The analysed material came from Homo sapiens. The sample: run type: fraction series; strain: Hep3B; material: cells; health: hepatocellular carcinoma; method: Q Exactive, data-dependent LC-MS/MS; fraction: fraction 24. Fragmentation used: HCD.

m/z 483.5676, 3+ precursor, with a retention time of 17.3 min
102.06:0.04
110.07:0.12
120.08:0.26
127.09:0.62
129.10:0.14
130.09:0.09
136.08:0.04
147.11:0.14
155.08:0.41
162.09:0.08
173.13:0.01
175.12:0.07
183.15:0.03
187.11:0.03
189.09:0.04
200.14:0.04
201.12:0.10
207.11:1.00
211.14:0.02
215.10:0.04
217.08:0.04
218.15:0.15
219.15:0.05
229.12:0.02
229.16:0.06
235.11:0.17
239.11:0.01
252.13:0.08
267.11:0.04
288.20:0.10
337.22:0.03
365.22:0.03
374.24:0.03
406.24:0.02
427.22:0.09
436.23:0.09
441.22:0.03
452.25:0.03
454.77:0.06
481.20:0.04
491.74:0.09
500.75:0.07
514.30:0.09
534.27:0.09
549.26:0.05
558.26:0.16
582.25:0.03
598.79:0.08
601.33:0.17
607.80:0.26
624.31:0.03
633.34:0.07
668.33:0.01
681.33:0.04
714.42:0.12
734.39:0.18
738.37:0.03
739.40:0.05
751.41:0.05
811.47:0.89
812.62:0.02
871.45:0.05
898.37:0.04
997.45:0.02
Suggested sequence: SFVDEHTVC[Carbamidomethyl]GVAK
Confidence: near certain
Modified residues: carbamidomethylation on C9
Molecular formula: C62H97N17O21S
Calculated mass: 1447.6766 Da
Error: +3.0 ppm
Explained intensity: 52%
Taxon: Homo sapiens
Stretches of unproven order: G10-V11
Peaks accounted for:
m/z 102.06: Imm-E
m/z 110.07: Imm-H
m/z 120.08: Imm-F
m/z 129.10: y1-H2O
m/z 130.09: y1-NH3
m/z 147.11: y1
m/z 187.11: VD-CO internal
m/z 200.14: y2-H2O
m/z 201.12: y2-NH3
m/z 207.11: a2
m/z 215.10: VD internal
m/z 218.15: y2
m/z 235.11: b2
m/z 239.11: HT internal
m/z 267.11: EH internal
m/z 374.24: y4
m/z 427.22: y8-H2O++
m/z 436.23: y8++
m/z 481.20: VDEH internal
m/z 491.74: y9-H2O++
m/z 500.75: y9++
m/z 534.27: y5
m/z 549.26: y10-H2O++
m/z 558.26: y10++
m/z 598.79: y11-H2O++
m/z 607.80: y11++
m/z 633.34: y6
m/z 681.33: y12++
m/z 734.39: y7
m/z 871.45: y8